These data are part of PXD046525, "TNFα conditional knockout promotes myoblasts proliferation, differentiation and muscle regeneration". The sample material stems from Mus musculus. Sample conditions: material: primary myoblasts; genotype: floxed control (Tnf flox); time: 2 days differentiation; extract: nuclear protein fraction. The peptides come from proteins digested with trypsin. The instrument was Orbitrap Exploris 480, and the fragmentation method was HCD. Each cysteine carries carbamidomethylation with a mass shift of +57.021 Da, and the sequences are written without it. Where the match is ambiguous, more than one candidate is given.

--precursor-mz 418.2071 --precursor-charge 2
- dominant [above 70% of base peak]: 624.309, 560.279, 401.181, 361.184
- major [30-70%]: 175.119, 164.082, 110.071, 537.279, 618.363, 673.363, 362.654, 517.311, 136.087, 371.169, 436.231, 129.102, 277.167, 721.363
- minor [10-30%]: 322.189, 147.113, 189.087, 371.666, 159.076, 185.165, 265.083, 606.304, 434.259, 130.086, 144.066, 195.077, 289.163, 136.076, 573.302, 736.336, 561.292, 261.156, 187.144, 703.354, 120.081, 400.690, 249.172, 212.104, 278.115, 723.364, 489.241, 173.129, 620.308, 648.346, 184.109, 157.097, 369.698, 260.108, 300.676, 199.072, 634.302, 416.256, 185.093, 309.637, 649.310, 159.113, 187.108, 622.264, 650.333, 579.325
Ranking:
1) NPSTNFR [high]
Modifications: none
Elemental formula: C35H54N12O12
Precursor mass error: +1.5 ppm
Share of listed intensity explained: 29%
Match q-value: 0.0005
Protein's organism: Mus musculus
Order not shown by the fragments: none
Assigned peaks: {"624.309": "y5", "361.184": "y6^2", "175.119": "y1", "537.279": "y4", "436.231": "y3", "721.363": "y6", "322.189": "y2", "606.304": "y5-H2O", "195.077": "b2-NH3", "703.354": "y6-H2O", "120.081": "F immonium", "212.104": "b2", "184.109": "a2"}